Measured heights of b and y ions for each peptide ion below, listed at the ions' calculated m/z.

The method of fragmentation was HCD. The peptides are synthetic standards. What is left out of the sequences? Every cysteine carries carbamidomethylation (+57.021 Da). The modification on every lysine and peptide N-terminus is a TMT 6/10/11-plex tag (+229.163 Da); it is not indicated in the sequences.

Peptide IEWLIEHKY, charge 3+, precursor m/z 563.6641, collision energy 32
338.7026 45 y3^2
343.2543 4 b1
403.2239 13 y4^2
459.7660 9 y5^2
472.2969 16 b2
516.3080 3 y6^2
539.3391 59 y2
575.8265 16 b7^2
609.3477 3 y7^2
658.3762 58 b3
676.3979 57 y3
771.4603 100 b4
805.4406 51 y4
884.5443 38 b5
918.5247 16 y5
1013.5869 44 b6
1031.6086 2 y6

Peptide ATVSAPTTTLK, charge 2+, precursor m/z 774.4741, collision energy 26
301.2073 31 b1
376.2757 34 y1
402.2550 28 b2
445.2814 2 y6^2
489.3598 13 y2
501.3234 42 b3
588.3555 36 b4
590.4075 10 y3
659.3926 81 b5
691.4551 7 y4
756.4453 4 b6
792.5028 5 y5
857.4930 6 b7
889.5556 100 y6
958.5406 7 b8
960.5927 23 y7
1047.6248 43 y8
1059.5884 8 b9
1146.6931 13 y9
1172.6724 10 b10
1247.7408 22 y10

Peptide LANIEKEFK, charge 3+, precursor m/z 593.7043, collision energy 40
343.2543 100 b1
376.2757 69 y1
414.2914 55 b2
505.3260 45 y4^2
523.3442 76 y2
528.3343 89 b3
564.3631 16 b6^2
569.8472 22 y5^2
626.3893 23 y6^2
628.8843 29 b7^2
641.4184 37 b4
652.3867 53 y3
683.4108 28 y7^2
702.4186 13 b8^2
718.9293 78 y8^2
770.4610 48 b5
1009.6447 14 y4
1138.6873 17 y5
1251.7712 6 y6
1365.8142 3 y7
1436.8513 4 y8

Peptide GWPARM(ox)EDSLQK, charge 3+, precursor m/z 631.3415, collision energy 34
287.1917 14 b1
376.2757 57 y1
399.2346 29 b5^2
473.2710 57 b2
504.3343 57 y2
594.7871 43 b8^2
617.4184 29 y3
626.3318 29 y8^2
641.3608 14 b4
704.4504 100 y4
819.4774 14 y5

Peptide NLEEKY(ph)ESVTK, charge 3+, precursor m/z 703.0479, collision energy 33
344.2131 54 b1
376.2757 43 y1
457.2972 34 b2
477.3234 76 y2
536.8238 39 b5^2
576.3918 22 y3
586.3398 44 b3
658.3386 25 b6^2
663.4238 62 y4
696.8806 67 y7^2
715.3824 43 b4
722.8599 100 b7^2
761.4019 35 y8^2
766.3759 25 b8^2
792.4664 23 y5
815.9102 32 b9^2
825.9232 23 y9^2
866.4340 19 b10^2
882.4653 33 y10^2
1035.4961 8 y6

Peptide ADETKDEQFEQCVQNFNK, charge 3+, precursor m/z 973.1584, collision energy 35
301.2073 21 b1
376.2757 86 y1
416.2343 69 b2
490.3187 71 y2
502.2949 11 b5^2
545.2769 21 b3
559.8083 100 b6^2
624.3297 41 b7^2
637.3871 58 y3
646.3245 14 b4
688.3589 77 b8^2
751.4300 75 y4
761.8931 44 b9^2
826.4144 84 b10^2
879.4886 63 y5
890.4437 72 b11^2
970.4590 36 b12^2
978.5570 34 y6
1019.9932 15 b13^2
1084.0226 11 b14^2
1118.6094 36 b6
1138.5876 28 y7
1141.0439 5 b15^2
1247.6520 16 b7
1251.6204 6 y16^2
1266.6462 25 y8
1309.1339 5 y17^2
1375.7106 20 b8
1395.6888 15 y9
1522.7789 7 b9
1542.7572 12 y10
1651.8215 14 b10
1799.8584 6 y12

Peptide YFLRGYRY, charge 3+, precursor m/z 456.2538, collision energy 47
182.0812 4 y1
338.1823 10 y2
393.2336 100 b1
405.2472 6 b4^2
433.7579 2 b5^2
487.7640 8 y7^2
540.3019 42 b2
558.2671 20 y4
653.3860 8 b3